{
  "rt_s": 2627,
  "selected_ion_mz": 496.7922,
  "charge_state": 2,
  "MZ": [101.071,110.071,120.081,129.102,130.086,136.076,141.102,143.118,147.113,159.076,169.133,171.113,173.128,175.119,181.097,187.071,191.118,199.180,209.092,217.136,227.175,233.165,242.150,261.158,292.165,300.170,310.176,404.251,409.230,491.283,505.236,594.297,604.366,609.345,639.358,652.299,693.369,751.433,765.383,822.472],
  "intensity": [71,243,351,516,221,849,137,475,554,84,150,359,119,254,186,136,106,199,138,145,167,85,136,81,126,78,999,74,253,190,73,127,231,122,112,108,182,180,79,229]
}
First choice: GLAFISSGLK
P(correct): 99%
Modified residues: none; Calculated mass: 991.5702 Da; Error: -0.4 ppm; Cleavages seen: 6 of 9; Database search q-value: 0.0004; Termini: one end was not made by the enzyme; Residues whose order the peaks leave open: G1-L2, S7-L9
Annotated peaks: 120.081 imm(F), 129.102 y1-18, 130.086 y1-17, 143.118 a2, 147.113 y1, 171.113 b2, 242.150 b3, 404.251 y4, 491.283 y5, 604.366 y6, 751.433 y7, 822.472 y8

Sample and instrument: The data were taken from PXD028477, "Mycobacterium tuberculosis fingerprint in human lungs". Species in the dataset: Homo sapiens and Mycobacterium tuberculosis H37Rv. Sample conditions: material: exhaled breath condensate; extract: total protein, trypsin digest. Proteins were proteolysed with trypsin. The peptides were measured on Q Exactive HF-X.